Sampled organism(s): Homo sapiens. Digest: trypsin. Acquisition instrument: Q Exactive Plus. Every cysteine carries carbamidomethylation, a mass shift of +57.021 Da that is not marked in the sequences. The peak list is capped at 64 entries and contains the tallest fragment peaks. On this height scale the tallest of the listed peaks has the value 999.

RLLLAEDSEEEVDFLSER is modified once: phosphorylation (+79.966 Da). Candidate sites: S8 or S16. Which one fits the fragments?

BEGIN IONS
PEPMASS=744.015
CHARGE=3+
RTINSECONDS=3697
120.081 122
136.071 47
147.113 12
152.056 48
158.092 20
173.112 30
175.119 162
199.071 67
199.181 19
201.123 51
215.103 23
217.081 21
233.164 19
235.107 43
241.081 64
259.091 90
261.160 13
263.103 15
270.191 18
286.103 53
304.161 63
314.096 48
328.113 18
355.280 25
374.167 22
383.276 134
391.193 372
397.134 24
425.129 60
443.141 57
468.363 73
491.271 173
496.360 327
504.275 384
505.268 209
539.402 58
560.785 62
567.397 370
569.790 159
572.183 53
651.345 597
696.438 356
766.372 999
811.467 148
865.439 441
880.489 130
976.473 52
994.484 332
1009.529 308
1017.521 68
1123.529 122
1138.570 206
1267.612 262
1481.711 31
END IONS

Site = S8; peptide = RLLLAEDS[Phospho]EEEVDFLSER. For y5 at 651.345, y6 at 766.372 and y7 at 865.439, S8 gives a match and placement on S16 gives none.

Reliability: secure
Fragment annotation: 175.119 is y1; 304.161 is y2; 391.193 is y3; 504.275 is y4; 651.345 is y5; 766.372 is y6; 865.439 is y7; 994.484 is y8; 1123.529 is y9; 270.191 is b2; 383.276 is b3; 496.360 is b4; 567.397 is b5; 696.438 is b6; 811.467 is b7; 158.092 is y1-NH3; 374.167 is y3-NH3; 976.473 is y8-H2O; 880.489 is b8-H3PO4; 1009.529 is b9-H3PO4; 505.268 is b9-H3PO4(2+); 1138.570 is b10-H3PO4; 569.790 is b10-H3PO4(2+); 1267.612 is b11-H3PO4; 1481.711 is b13-H3PO4; 355.280 is a3; 468.363 is a4; 539.402 is a5; 199.071 is internal SE-H2O; 201.123 is internal LS; 215.103 is internal VD; 217.081 is internal SE; 233.164 is internal FL-CO; 235.107 is internal DF-CO; 241.081 is internal EE-H2O; 259.091 is internal EE; 261.160 is internal FL; 263.103 is internal DF; 120.081 is imm. F